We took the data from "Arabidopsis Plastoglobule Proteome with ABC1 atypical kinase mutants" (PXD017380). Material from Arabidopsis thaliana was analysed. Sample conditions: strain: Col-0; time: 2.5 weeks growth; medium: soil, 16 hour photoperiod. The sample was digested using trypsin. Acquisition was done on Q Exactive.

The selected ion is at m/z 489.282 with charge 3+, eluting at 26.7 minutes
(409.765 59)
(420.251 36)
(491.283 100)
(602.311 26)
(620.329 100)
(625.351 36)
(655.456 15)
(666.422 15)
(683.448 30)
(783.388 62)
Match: KLKELAYEAVSSK
Confidence in the match: fairly confident
Cleavages seen: 4 of 12; Precursor neutral mass: 1464.824 Da; Order not fixed by the main ion series: K1-A6, V10-K13
Peak identities:
491.283	y5+
620.329	y6+
783.388	y7+
420.251	y4+
683.448	b6+
602.311	y6-H2O+
666.422	b6-NH3+
655.456	a6+